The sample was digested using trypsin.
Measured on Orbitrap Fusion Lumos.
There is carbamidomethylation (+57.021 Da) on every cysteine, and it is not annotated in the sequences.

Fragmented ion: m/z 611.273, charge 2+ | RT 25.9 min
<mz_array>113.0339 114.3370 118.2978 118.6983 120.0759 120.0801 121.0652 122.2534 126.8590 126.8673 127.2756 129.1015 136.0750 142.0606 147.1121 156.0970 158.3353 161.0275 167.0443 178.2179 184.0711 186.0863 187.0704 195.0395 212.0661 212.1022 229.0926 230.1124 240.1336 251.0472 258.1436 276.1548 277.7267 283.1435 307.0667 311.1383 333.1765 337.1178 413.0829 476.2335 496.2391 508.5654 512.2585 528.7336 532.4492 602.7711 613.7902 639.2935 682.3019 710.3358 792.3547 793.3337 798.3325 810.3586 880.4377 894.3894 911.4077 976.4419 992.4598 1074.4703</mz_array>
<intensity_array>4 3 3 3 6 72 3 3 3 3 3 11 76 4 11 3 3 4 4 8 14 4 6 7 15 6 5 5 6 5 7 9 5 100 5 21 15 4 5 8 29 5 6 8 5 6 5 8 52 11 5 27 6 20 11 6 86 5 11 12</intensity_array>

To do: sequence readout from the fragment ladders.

The 2+ precursor at m/z 611.273 corresponds to a neutral mass of 1220.531 Da.

y ladder from the C-terminus, baseline water + proton = 19.018:
y1 147.1121: +128.0943 = K
y2 276.1548: +129.0427 = E
y3 333.1765: +57.0217 = G
y4 496.2391: +163.0626 = Y
y ion 682.3019: +186.0628 = maybe W, or A + D, or E + G; order not shown
y ion 810.3586: +128.0567 = Q
y ion 911.4077: +101.0491 = T
y ion 1074.4703: +163.0626 = Y
Beyond the last y ion, up to the whole peptide (MH+): 147.07 = F

What the steps support is FYTQ{186.0628}YGEK; they leave the rest open.

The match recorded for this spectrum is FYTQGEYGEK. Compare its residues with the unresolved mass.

186.0628: GE, 186.064 by calculation
Calculated mass 1220.535 Da; observed 1220.531 Da.

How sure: 99%
What each peak is: 147.1121 y1, 276.1548 y2, 333.1765 y3, 496.2391 y4, 682.3019 y6, 810.3586 y7, 911.4077 y8, 1074.4703 y9, 311.1383 b2, 129.1015 y1-18, 258.1436 y2-18, 792.3547 y7-18, 793.3337 y7-17, 894.3894 y8-17, 528.7336 y9-18(2+), 283.1435 a2, 186.0863 int QG, 187.0704 int GE, 212.1022 int TQ-18, 230.1124 int TQ, 120.0801 immonium F, 136.0750 immonium Y